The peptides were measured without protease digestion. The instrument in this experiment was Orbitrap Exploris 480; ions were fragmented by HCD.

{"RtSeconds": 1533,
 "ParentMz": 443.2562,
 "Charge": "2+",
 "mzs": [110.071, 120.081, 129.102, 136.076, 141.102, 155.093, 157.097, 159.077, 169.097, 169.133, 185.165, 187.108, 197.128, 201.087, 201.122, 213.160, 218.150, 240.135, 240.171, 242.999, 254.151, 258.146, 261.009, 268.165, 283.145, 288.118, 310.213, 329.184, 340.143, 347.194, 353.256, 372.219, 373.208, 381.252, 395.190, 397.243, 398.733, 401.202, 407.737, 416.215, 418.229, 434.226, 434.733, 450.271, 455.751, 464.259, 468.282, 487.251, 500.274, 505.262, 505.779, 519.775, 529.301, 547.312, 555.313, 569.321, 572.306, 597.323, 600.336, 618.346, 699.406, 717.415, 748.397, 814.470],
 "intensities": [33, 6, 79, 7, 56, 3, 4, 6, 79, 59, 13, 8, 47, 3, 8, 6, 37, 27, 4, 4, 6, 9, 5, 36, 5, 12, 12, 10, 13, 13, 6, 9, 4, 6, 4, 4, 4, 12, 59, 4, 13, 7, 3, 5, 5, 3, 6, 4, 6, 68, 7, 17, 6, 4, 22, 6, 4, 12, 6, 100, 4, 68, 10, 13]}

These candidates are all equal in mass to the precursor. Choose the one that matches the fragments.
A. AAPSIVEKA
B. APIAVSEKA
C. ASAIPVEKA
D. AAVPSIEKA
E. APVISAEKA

Answer: E
Matched b and y fragment ions: 7 for A, 8 for B, 6 for C, 7 for D and 13 for E.

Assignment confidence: 0.99
Labelled peaks:
y2: 218.150
y3: 347.194
y4: 418.229
y5: 505.262
y6: 618.346
y7: 717.415
y8: 814.470
y8^2+: 407.737
b2: 169.097
b3: 268.165
b4: 381.252
b5: 468.282
b8^2+: 398.733
y2-17: 201.122
y3-18: 329.184
y4-17: 401.202
y5-18: 487.251
y6-18: 600.336
y7-18: 699.406
b5-18: 450.271
a2: 141.102
a3: 240.171
a4: 353.256
int. SA: 159.077
int. PV-28: 169.133
int. VI-28: 185.165
int. PV: 197.128
int. AE: 201.087
int. VI: 213.160
int. EK-18: 240.135
int. EK: 258.146
int. SAE: 288.118
int. PVI: 310.213
int. PVIS: 397.243
int. SAEK: 416.215
int. PVISAE: 597.323